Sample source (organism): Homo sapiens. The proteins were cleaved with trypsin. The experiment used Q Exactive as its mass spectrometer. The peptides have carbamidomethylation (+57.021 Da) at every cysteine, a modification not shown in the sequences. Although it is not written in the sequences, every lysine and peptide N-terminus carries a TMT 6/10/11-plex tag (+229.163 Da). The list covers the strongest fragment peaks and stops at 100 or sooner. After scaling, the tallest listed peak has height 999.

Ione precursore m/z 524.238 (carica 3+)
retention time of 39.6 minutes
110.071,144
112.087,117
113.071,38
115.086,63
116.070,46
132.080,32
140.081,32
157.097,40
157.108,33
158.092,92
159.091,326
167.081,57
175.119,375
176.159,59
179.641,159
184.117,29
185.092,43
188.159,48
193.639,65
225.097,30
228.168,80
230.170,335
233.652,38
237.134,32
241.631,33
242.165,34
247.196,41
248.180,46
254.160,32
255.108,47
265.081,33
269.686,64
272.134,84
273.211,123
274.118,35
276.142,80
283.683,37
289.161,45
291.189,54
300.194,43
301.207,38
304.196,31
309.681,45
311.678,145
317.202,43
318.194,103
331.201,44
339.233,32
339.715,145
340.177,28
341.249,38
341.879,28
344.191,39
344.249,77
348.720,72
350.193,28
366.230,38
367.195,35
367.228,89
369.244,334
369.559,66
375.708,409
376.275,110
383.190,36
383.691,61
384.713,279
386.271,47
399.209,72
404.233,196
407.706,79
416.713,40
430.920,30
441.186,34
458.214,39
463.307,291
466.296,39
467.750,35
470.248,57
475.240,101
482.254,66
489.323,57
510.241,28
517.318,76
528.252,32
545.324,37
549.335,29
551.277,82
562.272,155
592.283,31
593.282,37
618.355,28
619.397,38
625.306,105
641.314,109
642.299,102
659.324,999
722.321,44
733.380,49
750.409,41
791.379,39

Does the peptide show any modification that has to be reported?
Yes, the peptide carries oxidation on M3 and phosphorylation on S4.

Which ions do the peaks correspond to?
175.119: y1 +R, 289.161: y2 +N, 475.240: y3 +W, 562.272: y4 +S, 659.324: y5 +P, 386.271: b1 +R, 193.639: b1^2, 242.165: b2^2 +P, 157.108: y1-H2O, 158.092: y1-NH3, 272.134: y2-NH3, 458.214: y3-NH3, 641.314: y5-H2O, 642.299: y5-NH3, 466.296: b2-NH3, 233.652: b2-NH3^2, 350.193: b4-H3PO4^2, 407.706: b5-H3PO4^2, 112.087: R-NH3 immonium, 159.091: W immonium, 230.170: whole tag

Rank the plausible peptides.
RPM(+15.99)S(+79.97)DPSWNR (prob. 99%)

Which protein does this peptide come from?
GTPase-activating protein and VPS9 domain-containing protein 1 (GAPVD1, Q14C86), residues 911 to 920.

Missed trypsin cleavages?
The peptide contains none.